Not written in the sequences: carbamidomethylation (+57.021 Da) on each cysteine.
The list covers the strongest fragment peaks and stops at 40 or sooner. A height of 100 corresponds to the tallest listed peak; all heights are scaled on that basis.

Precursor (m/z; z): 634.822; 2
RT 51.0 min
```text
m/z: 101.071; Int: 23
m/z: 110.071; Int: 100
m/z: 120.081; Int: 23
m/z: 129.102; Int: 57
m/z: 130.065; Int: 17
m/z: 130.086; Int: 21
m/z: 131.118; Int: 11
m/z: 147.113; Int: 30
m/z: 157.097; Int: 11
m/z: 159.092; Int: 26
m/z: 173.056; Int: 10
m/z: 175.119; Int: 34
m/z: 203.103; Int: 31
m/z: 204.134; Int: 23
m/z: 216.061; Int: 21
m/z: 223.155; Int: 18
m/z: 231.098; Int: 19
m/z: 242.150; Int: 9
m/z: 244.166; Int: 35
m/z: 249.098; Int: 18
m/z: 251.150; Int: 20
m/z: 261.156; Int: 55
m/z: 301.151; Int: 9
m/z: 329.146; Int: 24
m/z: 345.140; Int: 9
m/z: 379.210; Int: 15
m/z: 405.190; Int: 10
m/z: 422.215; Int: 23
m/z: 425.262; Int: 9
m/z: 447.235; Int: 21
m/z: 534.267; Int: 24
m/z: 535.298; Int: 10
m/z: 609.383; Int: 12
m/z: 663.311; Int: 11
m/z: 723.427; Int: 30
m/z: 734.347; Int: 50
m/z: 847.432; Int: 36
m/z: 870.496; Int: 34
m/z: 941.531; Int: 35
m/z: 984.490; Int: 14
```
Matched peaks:
m/z 147.113: y1
m/z 204.134: y2
m/z 261.156: y3
m/z 447.235: y4
m/z 534.267: y5
m/z 663.311: y6
m/z 734.347: y7
m/z 847.432: y8
m/z 984.490: y9
m/z 157.097: b1
m/z 422.215: b3
m/z 535.298: b4
m/z 130.086: y1-NH3
m/z 405.190: b3-NH3
m/z 129.102: a1
m/z 223.155: int HL-CO
m/z 251.150: int HL
m/z 379.210: int QHL
m/z 101.071: immonium Q
m/z 110.071: immonium H
m/z 159.092: immonium W
Candidate sequences:
  (carb)-LQHLAESWGGK [0.99]
Modifications: carbamylation on the N-terminus
Elemental formula: C56H85N17O17
Calculated monoisotopic mass: 1267.6309 Da
Backbone bonds with an ion: 10 of 10
Order not fixed by the main ion series: none

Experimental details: Source species: Homo sapiens. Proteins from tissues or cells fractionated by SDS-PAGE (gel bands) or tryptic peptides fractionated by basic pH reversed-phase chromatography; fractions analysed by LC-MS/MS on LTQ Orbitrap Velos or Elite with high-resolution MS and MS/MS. Conditions of this sample: clinical group: histologically normal; time: adult; material: CD4+ T cells; extract: basic reversed-phase peptide fractionation; method: basic reversed-phase fractionation, LTQ Orbitrap Velos; fraction: 18. Proteolytic enzyme: trypsin. The technique used to fragment the peptides was HCD.